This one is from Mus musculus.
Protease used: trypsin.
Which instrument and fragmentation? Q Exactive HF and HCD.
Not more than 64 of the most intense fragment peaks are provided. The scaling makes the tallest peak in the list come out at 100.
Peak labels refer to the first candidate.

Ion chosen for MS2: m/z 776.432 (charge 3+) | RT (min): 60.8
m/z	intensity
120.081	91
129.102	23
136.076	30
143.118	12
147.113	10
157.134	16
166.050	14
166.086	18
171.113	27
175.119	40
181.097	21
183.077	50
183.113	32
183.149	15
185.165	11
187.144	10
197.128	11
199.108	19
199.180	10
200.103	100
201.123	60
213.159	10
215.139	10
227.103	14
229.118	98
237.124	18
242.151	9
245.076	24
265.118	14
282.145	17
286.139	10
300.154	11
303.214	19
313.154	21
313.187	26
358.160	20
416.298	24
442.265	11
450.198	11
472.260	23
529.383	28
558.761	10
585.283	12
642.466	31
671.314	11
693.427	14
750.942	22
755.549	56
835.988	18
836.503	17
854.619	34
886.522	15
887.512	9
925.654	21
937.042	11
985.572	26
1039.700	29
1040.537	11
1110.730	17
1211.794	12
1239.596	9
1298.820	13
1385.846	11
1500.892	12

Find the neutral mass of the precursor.
Taking the proton mass 1.00728 off the m/z and then multiplying by 3 gives 2326.274 Da.

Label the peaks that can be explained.
y1 +R 175.119 | y2 +K 303.214 | y3 +L 416.298 | y4 +L 529.383 | y5 +L 642.466 | y6 +L 755.549 | y7 +V 854.619 | y8 +A 925.654 | y9 +N 1039.700 | y10 +A 1110.730 | y11 +T 1211.794 | y12 +S 1298.820 | y13 +S 1385.846 | y13^2 693.427 | y14^2 +D 750.942 | y16^2 +GL 835.988 | y17^2 +T 886.522 | y18^2 +T 937.042 | y19^2 +P 985.572 | b2 +LD 229.118 | b3 +E 358.160 | a2 201.123 | GL-28 internal 143.118 | GL internal 171.113 | PT-18 internal 181.097 | VL-28 internal 185.165 | PT internal 199.108 | VL internal 213.159 | EP internal 227.103 | DE internal 245.076 | PTT-18 internal 282.145 | GLD internal 286.139 | PTT internal 300.154

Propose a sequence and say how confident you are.
- LDEPTTGLDSSTANAVLLLLKR (prob. 99%)

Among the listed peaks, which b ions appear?
b2 and b3.